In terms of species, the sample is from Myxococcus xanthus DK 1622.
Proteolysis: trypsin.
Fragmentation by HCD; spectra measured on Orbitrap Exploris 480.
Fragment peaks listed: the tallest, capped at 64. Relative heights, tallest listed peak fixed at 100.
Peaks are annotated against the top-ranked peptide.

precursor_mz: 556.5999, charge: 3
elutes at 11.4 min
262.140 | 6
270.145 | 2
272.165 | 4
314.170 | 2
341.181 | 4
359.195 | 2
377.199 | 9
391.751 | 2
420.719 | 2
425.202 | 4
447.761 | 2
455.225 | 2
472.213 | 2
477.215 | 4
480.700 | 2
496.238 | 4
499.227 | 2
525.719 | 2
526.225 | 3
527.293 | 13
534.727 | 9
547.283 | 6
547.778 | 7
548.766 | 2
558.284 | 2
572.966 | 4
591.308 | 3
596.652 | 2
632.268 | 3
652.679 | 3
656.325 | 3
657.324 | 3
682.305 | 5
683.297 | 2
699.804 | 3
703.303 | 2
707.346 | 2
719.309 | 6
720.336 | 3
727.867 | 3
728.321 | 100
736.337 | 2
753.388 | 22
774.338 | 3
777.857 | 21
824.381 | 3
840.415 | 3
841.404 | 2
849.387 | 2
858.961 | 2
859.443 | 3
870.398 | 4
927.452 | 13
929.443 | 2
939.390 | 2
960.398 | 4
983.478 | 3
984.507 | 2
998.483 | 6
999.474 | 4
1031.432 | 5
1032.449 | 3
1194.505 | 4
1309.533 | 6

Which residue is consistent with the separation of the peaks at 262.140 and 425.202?
That is a gap of 163.062, so it matches tyrosine (Y) (residue mass 163.063).

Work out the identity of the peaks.
y(2) +DK at 262.140, y(3) +Y at 425.202, y(4) +A at 496.238, y(6) +GE at 682.305, y(8) +AA at 824.381, y(9) +D at 939.390, y(13)^2+ at 699.804, y(14)^2+ +G at 728.321, y(15)^2+ +V at 777.857, y(14)-H2O^2+ at 719.309

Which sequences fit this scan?
LVGSTRDDAAGEAYDK (99%)

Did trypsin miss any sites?
Cleavage was missed after R6, for a total of 1.